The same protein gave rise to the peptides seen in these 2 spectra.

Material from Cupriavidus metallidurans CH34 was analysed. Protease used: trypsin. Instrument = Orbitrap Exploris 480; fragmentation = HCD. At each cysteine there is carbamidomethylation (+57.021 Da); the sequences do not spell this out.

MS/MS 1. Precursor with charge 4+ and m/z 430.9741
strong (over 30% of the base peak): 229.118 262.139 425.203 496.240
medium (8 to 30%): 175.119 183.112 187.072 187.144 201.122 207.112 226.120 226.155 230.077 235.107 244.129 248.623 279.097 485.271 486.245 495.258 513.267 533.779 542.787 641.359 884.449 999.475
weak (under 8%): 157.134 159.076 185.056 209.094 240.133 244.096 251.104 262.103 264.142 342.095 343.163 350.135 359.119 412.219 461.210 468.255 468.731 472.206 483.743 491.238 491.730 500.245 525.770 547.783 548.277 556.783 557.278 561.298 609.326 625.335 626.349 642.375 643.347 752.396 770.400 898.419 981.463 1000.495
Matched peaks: 159.076 GE-28 internal, 187.072 GE internal, 201.122 a2, 207.112 AY-28 internal, 226.155 KP internal, 229.118 b2, 230.077 DN internal, 235.107 AY internal, 244.129 y2-18, 248.623 y4^2, 251.104 YD-28 internal, 262.139 y2, 279.097 YD internal, 343.163 b3, 350.135 AYD internal, 359.119 DNE internal, 412.219 PKGE internal, 425.203 y3, 472.206 b4, 496.240 y4, 513.267 PKGET internal, 547.783 b10-18^2, 548.277 b10-17^2, 556.783 b10^2, 561.298 y10^2, 609.326 y5, 625.335 y11^2, 626.349 PKGETI internal
Candidates:
1. LDNEKPKGETIAYDK (0.99)

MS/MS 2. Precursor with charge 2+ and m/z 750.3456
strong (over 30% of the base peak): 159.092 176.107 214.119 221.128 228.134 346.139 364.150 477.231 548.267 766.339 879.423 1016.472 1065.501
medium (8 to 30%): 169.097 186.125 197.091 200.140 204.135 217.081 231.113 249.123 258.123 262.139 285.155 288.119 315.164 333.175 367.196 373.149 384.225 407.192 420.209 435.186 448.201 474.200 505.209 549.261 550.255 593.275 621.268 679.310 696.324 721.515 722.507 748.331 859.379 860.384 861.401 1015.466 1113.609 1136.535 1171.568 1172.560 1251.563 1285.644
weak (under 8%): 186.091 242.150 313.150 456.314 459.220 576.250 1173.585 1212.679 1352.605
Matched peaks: 159.092 imm(W), 217.081 TD internal, 221.128 a2, 231.113 b2-18, 249.123 b2, 258.123 AW internal, 262.139 y2, 288.119 TDA internal, 315.164 y3-18, 333.175 y3, 346.139 b3-18, 364.150 b3, 373.149 DAW internal, 407.192 a4, 420.209 y4, 435.186 b4, 459.220 y5-18, 474.200 TDAW internal, 477.231 y5, 548.267 y6, 593.275 a5, 621.268 b5, 679.310 y7, 748.331 y8-18, 766.339 y8, 879.423 y9, 1065.501 y10, 1136.535 y11, 1251.563 y12, 1352.605 y13
Candidates:
1. FTDAWLSMAGSADK (0.99)
Probably mixed in: VNLGVGVYFTDEGK, charge 2, m/z 749.38; its peaks: 204.135 y2, 214.119 b2, 384.225 b4, 448.201 y4, 696.324 y6, 859.379 y7, 1015.466 y9, 1171.568 y11

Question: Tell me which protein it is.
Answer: ABC-type sugar transporter, periplasmic component, probable sugar binding (Rmet_2229, Q1LL68).

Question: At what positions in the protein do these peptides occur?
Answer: FTDAWLSMAGSADK (262-275), LDNEKPKGETIAYDK (555-569).

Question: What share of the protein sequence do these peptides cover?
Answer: 5% coverage, from 29 of 580 residues.